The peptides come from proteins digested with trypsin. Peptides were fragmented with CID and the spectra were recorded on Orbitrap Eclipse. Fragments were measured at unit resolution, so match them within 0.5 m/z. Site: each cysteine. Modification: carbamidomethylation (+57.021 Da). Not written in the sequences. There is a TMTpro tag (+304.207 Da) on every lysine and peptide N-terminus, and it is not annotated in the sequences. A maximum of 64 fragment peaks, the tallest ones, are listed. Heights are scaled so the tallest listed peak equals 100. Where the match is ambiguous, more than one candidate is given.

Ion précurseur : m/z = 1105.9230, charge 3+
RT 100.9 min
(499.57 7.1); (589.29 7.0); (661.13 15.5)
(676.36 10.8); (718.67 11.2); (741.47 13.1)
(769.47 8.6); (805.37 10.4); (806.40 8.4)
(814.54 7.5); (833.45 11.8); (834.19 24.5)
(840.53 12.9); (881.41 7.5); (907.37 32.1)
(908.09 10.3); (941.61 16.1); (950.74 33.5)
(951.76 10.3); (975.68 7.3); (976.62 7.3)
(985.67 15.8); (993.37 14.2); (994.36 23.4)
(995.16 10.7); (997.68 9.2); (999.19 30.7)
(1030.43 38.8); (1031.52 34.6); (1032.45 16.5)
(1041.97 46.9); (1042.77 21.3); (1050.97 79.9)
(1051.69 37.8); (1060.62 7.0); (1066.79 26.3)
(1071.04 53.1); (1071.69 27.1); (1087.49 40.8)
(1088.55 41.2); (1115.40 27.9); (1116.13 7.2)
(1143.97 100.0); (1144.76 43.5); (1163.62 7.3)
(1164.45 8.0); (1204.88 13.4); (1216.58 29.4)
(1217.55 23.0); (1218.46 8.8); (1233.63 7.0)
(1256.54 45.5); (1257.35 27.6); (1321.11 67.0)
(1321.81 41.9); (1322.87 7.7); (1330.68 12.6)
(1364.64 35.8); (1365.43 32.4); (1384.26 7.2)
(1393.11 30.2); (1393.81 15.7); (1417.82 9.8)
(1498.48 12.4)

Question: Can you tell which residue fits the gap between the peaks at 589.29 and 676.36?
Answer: The match is serine (S): gap 87.07, residue mass 87.03.

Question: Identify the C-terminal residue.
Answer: Threonine [T].

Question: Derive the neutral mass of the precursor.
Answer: In daltons, 3314.747, from (m/z − 1.00728) × 3.

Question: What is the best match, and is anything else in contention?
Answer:
- FLKPLIDTEFSSIEGPGAESGPIDST [99%]

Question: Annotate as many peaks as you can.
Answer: 499.57 b3++, 589.29 y6+, 661.13 b6++, 676.36 y7+, 718.67 b7++, 769.47 b8++, 805.37 y8+, 833.45 b9++, 881.41 y18-H2O++, 907.37 b10++, 950.74 b11++, 994.36 b12++, 997.68 b3+, 1030.43 y11+, 1050.97 b13++, 1066.79 a4+, 1087.49 y12+, 1115.40 b14++, 1143.97 b15++, 1216.58 y13+, 1217.55 y13+ isotope, 1256.54 b18++, 1321.11 b19++ or b6+, 1364.64 b20++, 1393.11 b21++, 1417.82 b7-H2O+

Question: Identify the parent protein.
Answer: Cyclic nucleotide-gated channel alpha-1 (CNGA1, P29973), residues 661 to 686.